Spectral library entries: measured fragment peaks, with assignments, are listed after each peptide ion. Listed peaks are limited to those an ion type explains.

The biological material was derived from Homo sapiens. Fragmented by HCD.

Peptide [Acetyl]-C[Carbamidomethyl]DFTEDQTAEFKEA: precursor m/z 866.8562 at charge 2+
mz 120.080; i 46; ann imm. F
mz 173.091; i 5; ann int TA
mz 175.052; i 24; ann a1
mz 201.085; i 41; ann y2-H2O
mz 203.047; i 100; ann b1
mz 235.106; i 18; ann int DF-CO
mz 263.101; i 19; ann int DF
mz 276.168; i 36; ann int FK
mz 318.073; i 81; ann b2
mz 345.138; i 9; ann int DQT
mz 346.135; i 18; ann int DFT-H2O
mz 347.190; i 55; ann y3
mz 364.148; i 17; ann int DFT
mz 405.209; i 21; ann int EFK
mz 437.147; i 14; ann a3
mz 465.138; i 29; ann b3
mz 494.258; i 31; ann y4
mz 548.176; i 24; ann b4-H2O
mz 566.188; i 24; ann b4
mz 605.288; i 12; ann y5-H2O
mz 623.298; i 9; ann y5
mz 677.222; i 13; ann b5-H2O
mz 694.334; i 10; ann y6
mz 1021.351; i 8; ann b8-H2O
mz 1038.466; i 14; ann y9
mz 1167.510; i 13; ann y10
mz 1268.550; i 10; ann y11
Confidence in the match: 0.99